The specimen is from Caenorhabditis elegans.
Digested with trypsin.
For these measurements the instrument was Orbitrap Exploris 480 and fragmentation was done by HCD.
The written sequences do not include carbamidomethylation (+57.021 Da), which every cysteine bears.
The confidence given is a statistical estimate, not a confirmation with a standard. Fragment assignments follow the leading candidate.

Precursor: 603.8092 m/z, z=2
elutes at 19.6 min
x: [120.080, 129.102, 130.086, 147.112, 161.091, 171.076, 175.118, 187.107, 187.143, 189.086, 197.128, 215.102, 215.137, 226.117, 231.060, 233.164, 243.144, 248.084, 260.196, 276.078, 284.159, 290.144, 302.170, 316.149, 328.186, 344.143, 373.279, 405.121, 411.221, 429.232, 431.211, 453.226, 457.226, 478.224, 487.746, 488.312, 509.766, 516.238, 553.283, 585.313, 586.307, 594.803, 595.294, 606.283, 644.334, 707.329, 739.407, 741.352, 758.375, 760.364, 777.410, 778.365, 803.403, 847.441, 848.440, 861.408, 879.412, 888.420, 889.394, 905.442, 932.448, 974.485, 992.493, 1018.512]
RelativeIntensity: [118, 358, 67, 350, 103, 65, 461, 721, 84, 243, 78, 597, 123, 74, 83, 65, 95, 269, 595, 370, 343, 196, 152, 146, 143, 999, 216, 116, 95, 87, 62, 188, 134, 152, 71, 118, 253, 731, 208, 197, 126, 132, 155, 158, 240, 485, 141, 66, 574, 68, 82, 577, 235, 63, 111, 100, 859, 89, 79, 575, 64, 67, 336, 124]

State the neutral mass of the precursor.
It comes to 1205.604 Da, via (m/z − 1.00728) × 2.

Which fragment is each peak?
175.118,y1+
290.144,y2+
516.238,y4+
644.334,y5+
758.375,y6+
905.442,y7+
453.226,y7++
509.766,y8++
553.283,y9++
189.086,b2+
302.170,b3+
741.352,y6-NH3+
888.420,y7-NH3+
171.076,b2-H2O+
284.159,b3-H2O+
161.091,a2+
594.803,parent-H2O++
595.294,parent-NH3++
120.080,imm(F)

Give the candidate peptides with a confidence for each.
TSLFNKPEDR
Match probability: 99%

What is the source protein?
Glycogen [starch] synthase (gsy-1, Q9U2D9), residues 484 to 493.